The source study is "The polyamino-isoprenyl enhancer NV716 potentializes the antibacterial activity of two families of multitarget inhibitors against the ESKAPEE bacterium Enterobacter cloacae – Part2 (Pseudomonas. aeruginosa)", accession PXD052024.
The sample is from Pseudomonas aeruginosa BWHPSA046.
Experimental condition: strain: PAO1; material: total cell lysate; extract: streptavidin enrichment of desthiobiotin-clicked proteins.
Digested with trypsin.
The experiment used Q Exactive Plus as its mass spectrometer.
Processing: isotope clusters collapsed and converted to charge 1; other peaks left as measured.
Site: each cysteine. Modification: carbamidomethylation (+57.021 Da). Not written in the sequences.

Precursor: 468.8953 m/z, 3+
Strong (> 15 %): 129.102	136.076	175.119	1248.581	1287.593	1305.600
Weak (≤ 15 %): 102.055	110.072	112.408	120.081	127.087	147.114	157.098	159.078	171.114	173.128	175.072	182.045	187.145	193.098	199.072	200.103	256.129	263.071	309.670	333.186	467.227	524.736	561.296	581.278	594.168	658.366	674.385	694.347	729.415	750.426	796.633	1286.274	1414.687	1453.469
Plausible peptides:
- VGSLDEADRESAR (prob. 99%)
Elemental formula: C55H93N19O24
Theoretical neutral mass: 1403.6641 Da
Precursor error: -0.0 ppm
Bonds covered: 8 of 12
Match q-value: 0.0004
Peak assignments: 175.119 (y1); 333.186 (y3); 309.670 (y5^2); 467.227 (y8^2); 524.736 (y9^2); 581.278 (y10^2); 1248.581 (y11); 1305.600 (y12); 157.098 (b2); 1287.593 (y12-H2O); 129.102 (a2); 159.078 (SA internal); 102.055 (E immonium)